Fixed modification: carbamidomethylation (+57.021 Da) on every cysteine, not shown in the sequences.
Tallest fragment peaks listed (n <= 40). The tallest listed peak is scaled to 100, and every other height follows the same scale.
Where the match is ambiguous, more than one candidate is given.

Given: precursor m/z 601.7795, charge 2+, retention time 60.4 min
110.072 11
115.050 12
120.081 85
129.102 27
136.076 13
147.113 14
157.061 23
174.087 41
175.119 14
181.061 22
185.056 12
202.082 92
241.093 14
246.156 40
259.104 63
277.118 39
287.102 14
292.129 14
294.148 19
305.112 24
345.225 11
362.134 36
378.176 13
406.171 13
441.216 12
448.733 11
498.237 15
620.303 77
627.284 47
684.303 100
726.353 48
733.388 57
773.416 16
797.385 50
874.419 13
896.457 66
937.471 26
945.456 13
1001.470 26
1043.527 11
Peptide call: NSGFLGGEFM(+15.99)K (99%)
Calculated monoisotopic mass: 1201.5438 Da | Error: +0.6 ppm | Intensity explained: 68% | Neutral mass: 1201.544 Da
Matched peaks: 115.050 internal GG | 120.081 imm. F | 129.102 y1-H2O | 147.113 y1 | 174.087 a2 | 185.056 b2-NH3 | 202.082 b2 | 241.093 b3-H2O | 259.104 b3 | 277.118 y2-NH3 | 292.129 internal SGF | 294.148 y2 | 378.176 a4 | 406.171 b4 | 441.216 y3 | 620.303 y6-CH4SO | 627.284 y5 | 684.303 y6 | 733.388 y7-CH4SO | 797.385 y7 | 937.471 y9-CH4SO | 1001.470 y9

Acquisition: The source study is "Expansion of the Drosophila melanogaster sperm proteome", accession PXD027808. In terms of species, the sample is from Drosophila melanogaster. Protease: trypsin. Analysis was carried out on Q Exactive.